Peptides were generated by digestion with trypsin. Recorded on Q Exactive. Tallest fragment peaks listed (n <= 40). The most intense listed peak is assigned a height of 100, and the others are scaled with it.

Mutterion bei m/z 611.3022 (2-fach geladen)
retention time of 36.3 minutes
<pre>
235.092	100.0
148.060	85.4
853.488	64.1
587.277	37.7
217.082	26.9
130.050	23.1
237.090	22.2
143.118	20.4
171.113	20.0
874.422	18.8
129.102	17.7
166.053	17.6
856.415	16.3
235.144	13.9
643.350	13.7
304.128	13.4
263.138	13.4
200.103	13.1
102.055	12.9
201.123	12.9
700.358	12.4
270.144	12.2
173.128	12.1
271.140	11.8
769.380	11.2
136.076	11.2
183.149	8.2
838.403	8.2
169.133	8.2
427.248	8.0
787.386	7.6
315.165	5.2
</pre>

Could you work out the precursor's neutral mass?
1220.590 Da; that is (m/z − 1.00728) times 2.

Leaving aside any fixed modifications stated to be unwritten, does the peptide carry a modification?
None.

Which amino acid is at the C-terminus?
E (glutamate).

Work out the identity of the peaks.
235.092: y2; 148.060: y1; 587.277: b6; 217.082: y2-H2O; 130.050: y1-H2O; 874.422: b9; 856.415: b9-H2O; 102.055: E immonium; 201.123: internal LS; 700.358: b7; 173.128: internal LS-CO; 769.380: b8-H2O; 787.386: b8; 315.165: b3

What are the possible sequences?
KDASNALSSISE
Conf.: confident, 99%

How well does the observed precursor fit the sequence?
m/z (calc) = 611.3015; error = +1.1 ppm.

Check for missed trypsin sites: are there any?
1, located after K1.

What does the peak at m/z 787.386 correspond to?
Peak m/z 787.386 -> b8: the first 8 residues (KDASNALS), charge 1+.

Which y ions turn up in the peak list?
y1 and y2.